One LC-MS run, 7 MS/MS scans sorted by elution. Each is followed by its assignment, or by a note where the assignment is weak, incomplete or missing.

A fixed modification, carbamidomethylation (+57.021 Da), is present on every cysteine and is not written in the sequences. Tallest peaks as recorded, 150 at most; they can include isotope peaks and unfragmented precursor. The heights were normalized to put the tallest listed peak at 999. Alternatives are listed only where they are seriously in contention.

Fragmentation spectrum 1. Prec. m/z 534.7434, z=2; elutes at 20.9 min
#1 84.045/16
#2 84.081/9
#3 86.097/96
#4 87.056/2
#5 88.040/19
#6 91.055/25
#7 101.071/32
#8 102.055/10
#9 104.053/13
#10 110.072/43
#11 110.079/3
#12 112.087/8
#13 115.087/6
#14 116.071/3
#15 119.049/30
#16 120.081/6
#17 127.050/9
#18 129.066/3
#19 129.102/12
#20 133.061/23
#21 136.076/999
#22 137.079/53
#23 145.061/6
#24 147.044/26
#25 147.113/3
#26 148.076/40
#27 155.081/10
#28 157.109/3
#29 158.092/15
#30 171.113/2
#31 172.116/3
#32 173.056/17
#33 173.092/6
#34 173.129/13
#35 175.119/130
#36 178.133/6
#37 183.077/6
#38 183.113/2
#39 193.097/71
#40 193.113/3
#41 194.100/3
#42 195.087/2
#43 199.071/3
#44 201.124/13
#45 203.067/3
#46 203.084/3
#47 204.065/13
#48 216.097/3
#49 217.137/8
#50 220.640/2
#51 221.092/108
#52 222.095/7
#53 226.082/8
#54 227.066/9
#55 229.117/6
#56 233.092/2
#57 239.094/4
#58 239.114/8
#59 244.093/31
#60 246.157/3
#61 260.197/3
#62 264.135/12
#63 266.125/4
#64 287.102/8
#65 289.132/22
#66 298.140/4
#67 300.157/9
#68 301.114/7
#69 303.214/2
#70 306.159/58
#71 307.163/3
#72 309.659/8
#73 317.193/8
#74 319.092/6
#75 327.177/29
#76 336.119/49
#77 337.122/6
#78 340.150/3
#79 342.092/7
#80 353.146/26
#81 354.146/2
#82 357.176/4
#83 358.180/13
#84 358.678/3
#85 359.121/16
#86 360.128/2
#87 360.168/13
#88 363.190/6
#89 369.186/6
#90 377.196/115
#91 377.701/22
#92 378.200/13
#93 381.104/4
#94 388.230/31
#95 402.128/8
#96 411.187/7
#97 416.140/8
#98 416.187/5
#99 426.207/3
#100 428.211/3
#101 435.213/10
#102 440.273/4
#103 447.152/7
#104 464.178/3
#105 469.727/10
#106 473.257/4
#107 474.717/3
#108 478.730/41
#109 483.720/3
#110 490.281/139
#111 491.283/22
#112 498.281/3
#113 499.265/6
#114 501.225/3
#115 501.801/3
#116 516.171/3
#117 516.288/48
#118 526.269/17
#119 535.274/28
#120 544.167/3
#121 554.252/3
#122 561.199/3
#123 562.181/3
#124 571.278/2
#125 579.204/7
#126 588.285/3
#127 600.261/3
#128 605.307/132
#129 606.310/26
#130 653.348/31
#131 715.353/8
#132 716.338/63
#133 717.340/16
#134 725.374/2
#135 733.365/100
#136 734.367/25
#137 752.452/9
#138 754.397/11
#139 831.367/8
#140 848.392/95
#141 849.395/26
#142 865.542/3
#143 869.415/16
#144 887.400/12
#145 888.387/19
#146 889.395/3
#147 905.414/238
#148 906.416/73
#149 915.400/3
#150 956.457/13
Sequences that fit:
#1 YGDQDLAMR (confidence 0.99)
Identified fragments: y1 (175.119); y2 (306.159); y3 (377.196); y4 (490.281); y5 (605.307); y6 (733.365); y7 (848.392); y8 (905.414); b2 (221.092); b3 (336.119); b4 (464.178); b5 (579.204); y1-H2O (157.109); y1-NH3 (158.092); y2-NH3 (289.132); y3-NH3 (360.168); y4-NH3 (473.257); y5-NH3 (588.285); y6-H2O (715.353); y6-NH3 (716.338); y6-H2O(2+) (358.180); y7-NH3 (831.367); y7-NH3(2+) (416.187); y8-H2O (887.400); y8-NH3 (888.387); b4-NH3 (447.152); b5-H2O (561.199); b5-NH3 (562.181); a2 (193.097); internal GD-CO (145.061); internal GD (173.056); internal DL-CO (201.124); internal AM (203.084); internal DQ-CO (216.097); internal DL (229.117); internal DQ (244.093); internal DLA (300.157); internal GDQ (301.114); internal QDL (357.176); internal DQD (359.121); internal GDQD (416.140); internal QDLA (428.211); immonium Q-NH3 (84.045); immonium L/I (86.097); immonium D (88.040); immonium Q (101.071); immonium M (104.053); immonium R-NH3 (112.087); immonium Y (136.076); immonium Y 13C (137.079); a2 13C (194.100); b2 13C (222.095); y2 13C (307.163); b3 13C (337.122); y6-H2O(2+) 13C (358.678); y3 13C (378.200); y4 13C (491.283); y5 13C (606.310); y6-NH3 13C (717.340); y6 13C (734.367); y7 13C (849.395); y8-NH3 13C (889.395); y8 13C (906.416)

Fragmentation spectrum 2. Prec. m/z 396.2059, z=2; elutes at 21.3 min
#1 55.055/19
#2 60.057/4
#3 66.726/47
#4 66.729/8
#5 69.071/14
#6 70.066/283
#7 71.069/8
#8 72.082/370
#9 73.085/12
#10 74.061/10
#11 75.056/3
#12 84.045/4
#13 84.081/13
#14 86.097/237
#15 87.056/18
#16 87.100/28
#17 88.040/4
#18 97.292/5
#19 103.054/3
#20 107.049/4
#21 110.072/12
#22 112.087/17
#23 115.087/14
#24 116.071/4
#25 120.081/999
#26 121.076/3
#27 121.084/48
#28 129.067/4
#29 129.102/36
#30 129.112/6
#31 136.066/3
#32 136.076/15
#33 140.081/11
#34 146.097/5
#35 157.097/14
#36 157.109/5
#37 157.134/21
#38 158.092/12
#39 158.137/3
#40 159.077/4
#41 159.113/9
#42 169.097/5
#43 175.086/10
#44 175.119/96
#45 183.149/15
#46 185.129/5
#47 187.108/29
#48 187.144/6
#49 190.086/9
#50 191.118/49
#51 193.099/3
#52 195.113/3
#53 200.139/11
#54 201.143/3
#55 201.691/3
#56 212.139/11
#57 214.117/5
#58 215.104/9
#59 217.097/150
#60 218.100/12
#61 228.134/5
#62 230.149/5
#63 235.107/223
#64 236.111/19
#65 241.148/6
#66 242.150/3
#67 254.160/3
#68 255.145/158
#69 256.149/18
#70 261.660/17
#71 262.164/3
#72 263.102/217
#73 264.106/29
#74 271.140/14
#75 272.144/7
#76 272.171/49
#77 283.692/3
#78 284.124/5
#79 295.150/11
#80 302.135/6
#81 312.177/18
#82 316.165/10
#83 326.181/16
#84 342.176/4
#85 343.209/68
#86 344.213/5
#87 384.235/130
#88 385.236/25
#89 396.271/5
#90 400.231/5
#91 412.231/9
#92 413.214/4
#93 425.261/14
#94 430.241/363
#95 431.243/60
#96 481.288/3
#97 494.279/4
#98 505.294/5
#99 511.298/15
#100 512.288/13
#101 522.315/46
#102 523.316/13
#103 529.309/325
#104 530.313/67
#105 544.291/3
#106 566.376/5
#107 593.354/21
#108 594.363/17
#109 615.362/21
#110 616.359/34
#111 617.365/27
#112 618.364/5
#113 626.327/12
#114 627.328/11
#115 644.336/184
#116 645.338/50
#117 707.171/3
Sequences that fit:
#1 FDVSAPR (confidence 0.99)
Identified fragments: y1 (175.119); y2 (272.171); y3 (343.209); y4 (430.241); y5 (529.309); y6 (644.336); b2 (263.102); y1-H2O (157.109); y1-NH3 (158.092); y2-H2O (254.160); y2-NH3 (255.145); y3-NH3 (326.181); y4-H2O (412.231); y4-NH3 (413.214); y5-H2O (511.298); y5-NH3 (512.288); y6-H2O (626.327); a2 (235.107); internal SA (159.077); internal VS-CO (159.113); internal AP (169.097); internal VS (187.108); internal DV (215.104); internal DVS-H2O (284.124); internal DVS (302.135); immonium P (70.066); immonium V (72.082); immonium D (88.040); immonium R-NH3 (112.087); immonium F (120.081); immonium R (129.112); immonium P 13C (71.069); immonium V 13C (73.085); immonium F 13C (121.084); a2 13C (236.111); y2-NH3 13C (256.149); b2 13C (264.106); y3 13C (344.213); y4 13C (431.243); y5 13C (530.313); y6 13C (645.338)

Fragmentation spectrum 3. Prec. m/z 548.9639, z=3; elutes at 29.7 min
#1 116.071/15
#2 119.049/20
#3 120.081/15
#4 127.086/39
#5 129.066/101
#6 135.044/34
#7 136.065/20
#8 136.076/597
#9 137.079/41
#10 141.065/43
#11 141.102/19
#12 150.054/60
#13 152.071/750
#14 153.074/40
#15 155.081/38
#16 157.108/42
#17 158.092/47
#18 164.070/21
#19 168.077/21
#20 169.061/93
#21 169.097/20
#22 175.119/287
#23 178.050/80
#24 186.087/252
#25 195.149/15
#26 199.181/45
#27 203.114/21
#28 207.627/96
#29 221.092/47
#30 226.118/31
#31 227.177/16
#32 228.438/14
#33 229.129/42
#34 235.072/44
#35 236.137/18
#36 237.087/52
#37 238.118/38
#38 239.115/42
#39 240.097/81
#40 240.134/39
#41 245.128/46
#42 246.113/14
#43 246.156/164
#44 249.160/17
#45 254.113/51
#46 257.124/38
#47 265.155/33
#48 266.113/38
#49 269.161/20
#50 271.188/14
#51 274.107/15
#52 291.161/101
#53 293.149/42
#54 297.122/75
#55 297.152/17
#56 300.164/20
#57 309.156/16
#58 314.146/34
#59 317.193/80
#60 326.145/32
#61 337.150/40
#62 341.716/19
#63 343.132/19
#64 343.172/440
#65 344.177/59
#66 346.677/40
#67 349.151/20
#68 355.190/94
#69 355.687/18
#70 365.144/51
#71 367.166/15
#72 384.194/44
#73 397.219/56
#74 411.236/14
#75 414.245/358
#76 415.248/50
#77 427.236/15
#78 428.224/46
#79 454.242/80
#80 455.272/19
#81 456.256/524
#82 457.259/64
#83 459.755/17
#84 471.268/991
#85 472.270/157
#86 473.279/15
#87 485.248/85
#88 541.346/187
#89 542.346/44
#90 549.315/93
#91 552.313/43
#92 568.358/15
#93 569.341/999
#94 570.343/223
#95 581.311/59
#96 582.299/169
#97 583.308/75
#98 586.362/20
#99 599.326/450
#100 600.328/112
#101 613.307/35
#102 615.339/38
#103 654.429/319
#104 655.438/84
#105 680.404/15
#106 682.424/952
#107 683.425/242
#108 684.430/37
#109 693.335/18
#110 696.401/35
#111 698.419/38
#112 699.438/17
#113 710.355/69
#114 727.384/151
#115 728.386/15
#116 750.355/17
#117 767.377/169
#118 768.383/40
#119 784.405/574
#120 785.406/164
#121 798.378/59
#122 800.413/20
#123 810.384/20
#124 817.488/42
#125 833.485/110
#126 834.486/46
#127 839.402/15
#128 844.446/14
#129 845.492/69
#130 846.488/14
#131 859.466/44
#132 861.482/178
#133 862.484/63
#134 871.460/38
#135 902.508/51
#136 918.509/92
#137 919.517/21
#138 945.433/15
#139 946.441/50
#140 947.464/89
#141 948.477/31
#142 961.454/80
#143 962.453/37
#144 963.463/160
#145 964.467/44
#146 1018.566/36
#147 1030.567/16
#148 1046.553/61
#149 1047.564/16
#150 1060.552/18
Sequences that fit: not identified

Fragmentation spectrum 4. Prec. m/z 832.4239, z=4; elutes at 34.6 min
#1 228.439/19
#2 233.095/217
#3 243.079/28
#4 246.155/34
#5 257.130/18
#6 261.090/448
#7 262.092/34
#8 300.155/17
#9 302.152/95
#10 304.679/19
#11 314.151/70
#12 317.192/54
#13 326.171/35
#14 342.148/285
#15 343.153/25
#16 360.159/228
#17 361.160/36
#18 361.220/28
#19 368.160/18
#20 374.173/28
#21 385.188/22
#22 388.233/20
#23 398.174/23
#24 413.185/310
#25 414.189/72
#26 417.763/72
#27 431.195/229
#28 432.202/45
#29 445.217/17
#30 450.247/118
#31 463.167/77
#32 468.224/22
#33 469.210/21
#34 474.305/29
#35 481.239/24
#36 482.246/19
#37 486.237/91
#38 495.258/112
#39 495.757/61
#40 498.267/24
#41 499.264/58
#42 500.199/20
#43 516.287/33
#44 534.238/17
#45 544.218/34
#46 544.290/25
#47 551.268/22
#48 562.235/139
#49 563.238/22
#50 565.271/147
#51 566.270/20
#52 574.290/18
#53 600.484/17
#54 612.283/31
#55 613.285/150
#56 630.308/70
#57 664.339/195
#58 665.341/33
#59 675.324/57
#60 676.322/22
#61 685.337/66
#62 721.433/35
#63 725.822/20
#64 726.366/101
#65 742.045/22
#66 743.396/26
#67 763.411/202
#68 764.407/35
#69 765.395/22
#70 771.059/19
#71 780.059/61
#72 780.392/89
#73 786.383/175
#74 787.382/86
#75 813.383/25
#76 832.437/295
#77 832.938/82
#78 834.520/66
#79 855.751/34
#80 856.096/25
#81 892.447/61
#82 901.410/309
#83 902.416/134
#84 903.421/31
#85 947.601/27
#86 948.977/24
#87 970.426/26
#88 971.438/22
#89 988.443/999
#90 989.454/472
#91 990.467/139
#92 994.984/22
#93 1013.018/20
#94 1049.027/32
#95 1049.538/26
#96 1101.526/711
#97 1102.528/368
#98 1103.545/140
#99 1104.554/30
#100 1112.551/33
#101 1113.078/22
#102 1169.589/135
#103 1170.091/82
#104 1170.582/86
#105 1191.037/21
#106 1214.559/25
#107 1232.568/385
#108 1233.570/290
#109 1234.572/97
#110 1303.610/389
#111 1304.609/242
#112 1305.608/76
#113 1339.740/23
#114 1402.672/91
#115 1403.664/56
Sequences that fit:
#1 KQLTHLLIYNN[Deamidated]GEHPHQAQNPEVVDFAGR (confidence 0.80)
#2 KQLTHLLIYN[Deamidated]NGEHPHQAQNPEVVDFAGR (confidence 0.15)
The fragments leave the site open.
Identified fragments under the best match: y4 (450.247); y5 (565.271); y6 (664.339); y7 (763.411); y8 (892.447); y9(2+) (495.258); y10 (1103.545); y23(2+) (1303.610); b5(2+) (304.679); b6 (721.433); b6(2+) (361.220); b7 (834.520); b7(2+) (417.763); b8 (947.601); b8(2+) (474.305); b11 (1339.740); b16(2+) (948.977); b17(2+) (1013.018); b19(2+) (1112.551); b19(3+) (742.045); b20(2+) (1169.589); b20(3+) (780.059); internal PEV (326.171); y9(2+) 13C (495.757); y5 13C (566.270); y6 13C (665.341); y7 13C (764.407); b20(3+) 13C (780.392); y10 13C (1104.554); b20(2+) 13C (1170.091)

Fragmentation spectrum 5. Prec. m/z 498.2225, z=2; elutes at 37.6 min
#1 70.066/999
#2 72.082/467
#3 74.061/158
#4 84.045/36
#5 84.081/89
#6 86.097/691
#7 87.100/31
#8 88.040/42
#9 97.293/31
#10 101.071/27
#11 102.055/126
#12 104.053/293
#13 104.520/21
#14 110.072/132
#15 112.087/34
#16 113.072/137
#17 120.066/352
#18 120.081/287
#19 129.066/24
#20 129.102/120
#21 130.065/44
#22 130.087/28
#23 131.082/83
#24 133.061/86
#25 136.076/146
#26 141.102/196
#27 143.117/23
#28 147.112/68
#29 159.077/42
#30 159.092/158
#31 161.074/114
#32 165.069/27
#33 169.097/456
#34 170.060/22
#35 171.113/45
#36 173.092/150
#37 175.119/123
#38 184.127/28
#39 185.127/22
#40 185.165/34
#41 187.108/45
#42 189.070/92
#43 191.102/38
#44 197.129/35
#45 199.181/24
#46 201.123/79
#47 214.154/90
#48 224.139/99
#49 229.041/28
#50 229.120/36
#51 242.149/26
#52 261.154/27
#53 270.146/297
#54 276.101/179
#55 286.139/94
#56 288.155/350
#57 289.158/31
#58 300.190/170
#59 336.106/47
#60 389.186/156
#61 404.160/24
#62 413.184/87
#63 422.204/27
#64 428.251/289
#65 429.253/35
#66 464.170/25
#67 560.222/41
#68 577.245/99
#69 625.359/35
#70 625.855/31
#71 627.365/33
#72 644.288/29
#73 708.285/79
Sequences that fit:
#1 GMM[Oxidation]QLMPAT (confidence 0.95)
Identified fragments: y1 (120.066); y2 (191.102); y3 (288.155); b2 (189.070); b3 (336.106); b4 (464.170); b5 (577.245); b6 (708.285); y1-H2O (102.055); y2-H2O (173.092); y3-H2O (270.146); b5-NH3 (560.222); b6-CH4SO (644.288); a2 (161.074); internal PA-CO (141.102); internal PA (169.097); internal QL-CO (214.154); internal QL (242.149); internal M[Oxidation]Q (276.101); internal M[Oxidation]QL (389.186); immonium P (70.066); immonium T (74.061); immonium Q-NH3 (84.045); immonium L/I (86.097); immonium Q (101.071); immonium M (104.053); immonium L/I 13C (87.100); y3 13C (289.158)

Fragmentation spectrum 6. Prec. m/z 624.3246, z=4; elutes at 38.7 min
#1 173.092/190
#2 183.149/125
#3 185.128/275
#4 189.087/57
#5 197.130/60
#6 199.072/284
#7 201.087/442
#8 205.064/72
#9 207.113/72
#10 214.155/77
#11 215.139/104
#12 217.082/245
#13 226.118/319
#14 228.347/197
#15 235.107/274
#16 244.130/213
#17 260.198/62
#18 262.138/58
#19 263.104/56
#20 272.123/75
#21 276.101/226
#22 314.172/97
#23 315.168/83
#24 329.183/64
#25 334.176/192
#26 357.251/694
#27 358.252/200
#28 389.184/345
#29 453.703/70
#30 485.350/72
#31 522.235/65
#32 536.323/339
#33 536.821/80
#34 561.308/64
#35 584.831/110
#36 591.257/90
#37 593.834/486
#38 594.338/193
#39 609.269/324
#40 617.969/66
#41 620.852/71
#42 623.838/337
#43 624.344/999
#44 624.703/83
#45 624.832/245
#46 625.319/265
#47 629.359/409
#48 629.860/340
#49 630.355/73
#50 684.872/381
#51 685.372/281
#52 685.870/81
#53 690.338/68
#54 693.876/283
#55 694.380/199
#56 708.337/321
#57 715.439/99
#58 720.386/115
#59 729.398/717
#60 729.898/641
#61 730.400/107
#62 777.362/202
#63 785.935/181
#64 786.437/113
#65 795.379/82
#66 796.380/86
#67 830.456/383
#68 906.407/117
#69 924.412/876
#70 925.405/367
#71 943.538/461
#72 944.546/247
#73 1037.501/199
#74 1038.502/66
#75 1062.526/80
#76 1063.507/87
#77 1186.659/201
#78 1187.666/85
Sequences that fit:
#1 KFDMSVSELAEAN[Deamidated]KLDTEKPLK (confidence 0.90)
Identified fragments: y2 (260.198); y3 (357.251); y4 (485.350); y6 (715.439); y7 (830.456); y8 (943.538); y9(2+) (536.323); y10 (1186.659); y10(2+) (593.834); y11(2+) (629.359); y12(2+) (693.876); y13(2+) (729.398); y14(2+) (785.935); b4 (522.235); b5 (609.269); b6 (708.337); b7 (795.379); b8 (924.412); b9 (1037.501); y10-H2O(2+) (584.831); y11-NH3(2+) (620.852); y12-H2O(2+) (684.872); y13-H2O(2+) (720.386); b5-H2O (591.257); b6-H2O (690.338); b7-H2O (777.362); b7-H2O(2+) (389.184); b8-H2O (906.407); b8-H2O(2+) (453.703); internal AE-CO (173.092); internal LA (185.128); internal SE-CO (189.087); internal SE-H2O (199.072); internal AE (201.087); internal SE (217.082); internal FD-CO (235.107); internal N[Deamidated]K (244.130); internal FD (263.104); internal AEA (272.123); internal ELA (314.172); internal AN[Deamidated]K (315.168); y3 13C (358.252); y9(2+) 13C (536.821); y10(2+) 13C (594.338); y11(2+) 13C (629.860); y12-H2O(2+) 13C (685.372); y12-H2O(2+) 13C2 (685.870); y12(2+) 13C (694.380); y13(2+) 13C (729.898); y13(2+) 13C2 (730.400); y14(2+) 13C (786.437); y8 13C (944.546); b9 13C (1038.502); y10 13C (1187.666)

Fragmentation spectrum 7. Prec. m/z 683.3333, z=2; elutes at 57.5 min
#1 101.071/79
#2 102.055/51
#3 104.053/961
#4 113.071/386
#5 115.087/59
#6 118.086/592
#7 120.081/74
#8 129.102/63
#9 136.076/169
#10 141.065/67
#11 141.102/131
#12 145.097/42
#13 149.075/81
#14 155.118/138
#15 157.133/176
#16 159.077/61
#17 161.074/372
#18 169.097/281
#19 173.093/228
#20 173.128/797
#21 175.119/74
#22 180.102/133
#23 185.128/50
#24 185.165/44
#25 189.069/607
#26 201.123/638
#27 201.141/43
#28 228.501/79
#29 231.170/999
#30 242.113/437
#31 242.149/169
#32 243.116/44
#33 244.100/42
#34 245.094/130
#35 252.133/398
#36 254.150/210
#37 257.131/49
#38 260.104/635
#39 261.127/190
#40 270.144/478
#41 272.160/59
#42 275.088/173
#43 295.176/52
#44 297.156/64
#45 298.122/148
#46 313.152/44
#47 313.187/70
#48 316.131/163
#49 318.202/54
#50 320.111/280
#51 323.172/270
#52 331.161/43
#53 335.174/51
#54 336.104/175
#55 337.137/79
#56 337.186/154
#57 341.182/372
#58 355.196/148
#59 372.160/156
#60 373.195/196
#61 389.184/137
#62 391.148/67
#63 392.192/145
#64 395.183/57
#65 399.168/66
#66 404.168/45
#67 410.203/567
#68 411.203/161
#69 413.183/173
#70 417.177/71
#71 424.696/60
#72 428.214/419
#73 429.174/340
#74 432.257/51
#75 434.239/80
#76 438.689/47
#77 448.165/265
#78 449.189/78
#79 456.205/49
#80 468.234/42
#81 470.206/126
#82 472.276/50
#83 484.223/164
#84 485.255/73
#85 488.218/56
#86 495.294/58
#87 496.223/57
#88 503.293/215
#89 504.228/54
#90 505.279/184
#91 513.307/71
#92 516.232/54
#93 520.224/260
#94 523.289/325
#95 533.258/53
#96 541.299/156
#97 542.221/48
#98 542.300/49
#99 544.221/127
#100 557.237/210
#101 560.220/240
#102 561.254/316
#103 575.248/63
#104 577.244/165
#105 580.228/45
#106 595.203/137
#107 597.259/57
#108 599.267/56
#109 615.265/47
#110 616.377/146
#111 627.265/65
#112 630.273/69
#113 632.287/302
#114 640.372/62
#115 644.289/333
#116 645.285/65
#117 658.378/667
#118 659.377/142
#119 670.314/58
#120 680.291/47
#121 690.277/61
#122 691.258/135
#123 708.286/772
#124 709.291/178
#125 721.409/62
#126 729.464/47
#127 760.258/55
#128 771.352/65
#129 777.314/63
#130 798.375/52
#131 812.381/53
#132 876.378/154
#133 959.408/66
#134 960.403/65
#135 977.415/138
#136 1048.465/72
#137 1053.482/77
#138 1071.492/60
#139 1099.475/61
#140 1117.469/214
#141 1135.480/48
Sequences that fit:
#1 GMMQLM[Oxidation]PATASLV (confidence 0.90)
#2 GMM[Oxidation]QLMPATASLV (confidence 0.05)
The fragments leave the site open.
Identified fragments under the best match: y1 (118.086); y2 (231.170); y3 (318.202); y7 (658.378); b2 (189.069); b3 (320.111); b4 (448.165); b5 (561.254); b6 (708.286); b8 (876.378); b9 (977.415); b10 (1048.465); b11 (1135.480); y5-H2O (472.276); y7-H2O (640.372); b5-NH3 (544.221); b6-CH4SO (644.289); b6-H2O (690.277); b6-NH3 (691.258); b8-CH4SO (812.381); b9-H2O (959.408); b11-CH4SO (1071.492); b11-H2O (1117.469); a2 (161.074); a5 (533.258); a6 (680.291); internal PAT-H2O (252.133); internal ASL-H2O (254.150); internal PAT (270.144); internal ASL (272.160); internal M[Oxidation]PA (316.131); internal ATAS (331.161); internal PATA (341.182); internal QLM[Oxidation] (389.184); internal MMQ (391.148); internal M[Oxidation]PAT (417.177); internal PATAS (428.214); internal MMQL (504.228); internal MQLM[Oxidation] (520.224); internal PATASL (541.299); immonium Q (101.071); immonium M (104.053); internal PATASL 13C (542.300); y7 13C (659.377); b6 13C (709.291); b9-H2O 13C (960.403)

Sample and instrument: In terms of species, the sample is from Caulobacter vibrioides. Sample details: strain: NA1000 derivative; material: cells; extract: anti-FLAG co-immunoprecipitation after formaldehyde crosslinking. The digesting enzyme was trypsin. MS/MS on Q Exactive Plus, fragmentation by HCD.